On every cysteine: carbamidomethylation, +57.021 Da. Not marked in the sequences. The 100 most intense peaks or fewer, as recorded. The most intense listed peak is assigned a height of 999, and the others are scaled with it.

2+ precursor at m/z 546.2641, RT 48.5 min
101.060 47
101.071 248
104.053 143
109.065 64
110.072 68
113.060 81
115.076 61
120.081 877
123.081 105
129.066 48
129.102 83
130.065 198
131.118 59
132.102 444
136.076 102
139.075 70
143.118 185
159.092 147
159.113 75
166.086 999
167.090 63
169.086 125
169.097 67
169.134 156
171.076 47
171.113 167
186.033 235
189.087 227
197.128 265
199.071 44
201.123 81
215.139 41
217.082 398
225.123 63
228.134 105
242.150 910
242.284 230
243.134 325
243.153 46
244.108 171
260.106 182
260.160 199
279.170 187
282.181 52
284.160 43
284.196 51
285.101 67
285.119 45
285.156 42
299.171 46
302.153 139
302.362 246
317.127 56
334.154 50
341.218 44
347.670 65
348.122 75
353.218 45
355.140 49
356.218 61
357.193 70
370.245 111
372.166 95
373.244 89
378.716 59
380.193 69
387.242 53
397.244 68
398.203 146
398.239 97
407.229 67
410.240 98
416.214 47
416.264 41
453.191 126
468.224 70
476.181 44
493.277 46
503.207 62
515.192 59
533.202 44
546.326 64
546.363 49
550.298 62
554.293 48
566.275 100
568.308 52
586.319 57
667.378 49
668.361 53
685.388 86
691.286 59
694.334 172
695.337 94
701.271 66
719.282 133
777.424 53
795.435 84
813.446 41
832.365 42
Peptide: SEMQGWLQL - almost certain, 99%
Monoisotopic mass: 1090.5117 Da
Intensity explained: 33%
Cleavages seen: 7 of 8
Neutral mass: 1090.514 Da
Residues whose order the peaks leave open: S1-E2
What each peak is: imm. Q = 101.071 | imm. M = 104.053 | y(1) = 132.102 | imm. W = 159.092 | a(2) = 189.087 | b(2)-18 = 199.071 | b(2) = 217.082 | y(2)-18 = 242.150 | y(2)-17 = 243.134 | y(2)-18+i = 243.153 | y(2) = 260.160 | int. MQG = 317.127 | b(3) = 348.122 | y(3)-17 = 356.218 | int. GWL = 357.193 | int. QGW = 372.166 | y(3) = 373.244 | b(4) = 476.181 | int. MQGW = 503.207 | b(5)-18 = 515.192 | b(5) = 533.202 | a(6) = 691.286 | b(6)-18 = 701.271 | b(6) = 719.282 | b(7) = 832.365

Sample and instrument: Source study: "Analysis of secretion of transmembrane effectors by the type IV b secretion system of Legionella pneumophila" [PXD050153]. Origin (species): Legionella pneumophila. Protease: trypsin. Instrument used: Q Exactive. Fragmentation used: HCD.